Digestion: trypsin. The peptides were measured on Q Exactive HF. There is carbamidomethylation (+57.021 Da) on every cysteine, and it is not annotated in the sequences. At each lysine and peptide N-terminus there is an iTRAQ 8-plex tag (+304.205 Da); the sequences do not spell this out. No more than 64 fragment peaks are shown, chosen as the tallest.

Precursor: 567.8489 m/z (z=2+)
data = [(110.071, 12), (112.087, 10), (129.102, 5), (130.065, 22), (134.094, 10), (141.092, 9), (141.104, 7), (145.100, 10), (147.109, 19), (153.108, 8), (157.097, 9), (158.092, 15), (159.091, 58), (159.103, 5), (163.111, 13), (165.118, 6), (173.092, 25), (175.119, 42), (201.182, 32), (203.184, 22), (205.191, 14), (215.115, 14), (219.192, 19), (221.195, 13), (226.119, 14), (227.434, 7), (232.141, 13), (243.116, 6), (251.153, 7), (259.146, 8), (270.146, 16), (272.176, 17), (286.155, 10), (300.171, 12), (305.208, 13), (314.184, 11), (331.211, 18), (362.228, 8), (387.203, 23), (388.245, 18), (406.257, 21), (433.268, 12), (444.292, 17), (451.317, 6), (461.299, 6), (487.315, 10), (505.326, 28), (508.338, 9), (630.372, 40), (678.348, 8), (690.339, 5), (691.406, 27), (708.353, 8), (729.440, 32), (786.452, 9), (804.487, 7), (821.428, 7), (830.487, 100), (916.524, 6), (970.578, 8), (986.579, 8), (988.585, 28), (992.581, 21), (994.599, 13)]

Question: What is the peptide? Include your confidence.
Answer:
- TVWIVGR - 99%

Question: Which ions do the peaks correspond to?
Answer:
112.087	imm. R-NH3
158.092	y1-NH3
159.091	imm. W
175.119	y1
215.115	y2-NH3
232.141	y2
314.184	y3-NH3
331.211	y3
406.257	b1
444.292	y4
487.315	b2-H2O
505.326	b2
630.372	y5
691.406	b3
729.440	y6
804.487	b4

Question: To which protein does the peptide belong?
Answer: NADPH:adrenodoxin oxidoreductase, mitochondrial (FDXR, A0A452EV68), residues 223 to 229; it is shared, with other genes numbering 3.